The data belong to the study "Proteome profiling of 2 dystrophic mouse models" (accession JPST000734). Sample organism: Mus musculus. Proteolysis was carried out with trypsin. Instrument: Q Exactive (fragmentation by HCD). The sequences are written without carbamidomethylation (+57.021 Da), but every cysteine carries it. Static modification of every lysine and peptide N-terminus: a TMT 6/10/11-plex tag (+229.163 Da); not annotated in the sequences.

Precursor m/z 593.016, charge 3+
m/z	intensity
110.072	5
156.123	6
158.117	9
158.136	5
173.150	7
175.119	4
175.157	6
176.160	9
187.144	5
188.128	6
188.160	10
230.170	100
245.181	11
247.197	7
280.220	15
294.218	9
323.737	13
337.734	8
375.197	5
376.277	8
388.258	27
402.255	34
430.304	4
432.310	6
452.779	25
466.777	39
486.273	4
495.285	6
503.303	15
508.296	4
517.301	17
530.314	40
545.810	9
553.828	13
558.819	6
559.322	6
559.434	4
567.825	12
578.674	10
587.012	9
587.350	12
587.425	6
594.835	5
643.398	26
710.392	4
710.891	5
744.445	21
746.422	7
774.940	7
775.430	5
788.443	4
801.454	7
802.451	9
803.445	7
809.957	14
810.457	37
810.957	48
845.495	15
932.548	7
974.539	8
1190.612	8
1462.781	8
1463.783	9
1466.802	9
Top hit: KSEETTID[Dehydrated]GK
P(correct): 0.90
Also possible: none found
PTMs: dehydration on D8; Molecular formula: C69[13C]12H136N15[15N]3O25; Theoretical neutral mass: 1776.0238 Da; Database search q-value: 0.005; Organism: Mus musculus; Measured neutral mass: 1776.026 Da
Peaks accounted for:
mz,ion
230.170,tag ion
294.218,b1^2
337.734,b2^2
376.277,y1
402.255,b3^2
466.777,b4^2
508.296,b5-H2O^2
517.301,b5^2
530.314,y3
558.819,b6-H2O^2
559.322,b6-H2O^2 isotope
559.434,a1
567.825,b6^2
587.012,p-H2O^3
587.350,p-H2O^3 isotope
587.425,b1
643.398,y4
744.445,y5
845.495,y6
932.548,b4
974.539,y7
1190.612,y9